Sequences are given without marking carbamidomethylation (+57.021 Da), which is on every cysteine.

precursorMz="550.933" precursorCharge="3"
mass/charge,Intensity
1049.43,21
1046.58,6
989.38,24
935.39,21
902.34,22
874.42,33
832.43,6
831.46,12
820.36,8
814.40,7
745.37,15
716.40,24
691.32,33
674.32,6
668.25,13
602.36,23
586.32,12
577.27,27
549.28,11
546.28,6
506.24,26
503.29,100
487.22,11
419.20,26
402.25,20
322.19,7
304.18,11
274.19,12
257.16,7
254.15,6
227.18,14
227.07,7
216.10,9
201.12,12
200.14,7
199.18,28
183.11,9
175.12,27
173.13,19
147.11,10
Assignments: 175.12 = y1; 274.19 = y2; 402.25 = y3; 503.29 = y4; 602.36 = y5; 716.40 = y6; 304.18 = b2; 419.20 = b3; 506.24 = b4; 577.27 = b5; 691.32 = b6; 820.36 = b7; 935.39 = b8; 1049.43 = b9; 257.16 = y2-NH3; 814.40 = y7-NH3; 549.28 = a5; 173.13 = internal VT-CO; 183.11 = internal VT-H2O; 201.12 = internal VT
Peptide call: RFN(+0.98)SANEDNVTQVR, firm, 98%
Mods: deamidation on N3
Molecular formula: C67H107N23O26
Monoisotopic mass: 1649.7758 Da
Bond coverage: 12 of 13
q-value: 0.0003
Source protein: Catalase (Cat, P04762)
Taxon: Rattus norvegicus

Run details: The sample was sourced from Rattus norvegicus. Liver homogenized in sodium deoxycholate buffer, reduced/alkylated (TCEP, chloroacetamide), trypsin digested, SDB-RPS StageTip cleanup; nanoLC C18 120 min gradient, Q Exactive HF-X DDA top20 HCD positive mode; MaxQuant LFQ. The sample: strain: Sprague-Dawley; material: liver; treatment: none (standard diet alone); dose: 0 mg/kg body weight; medium: standard diet; time: 12 weeks. Cleavage enzyme: trypsin. Fragmentation was done with HCD.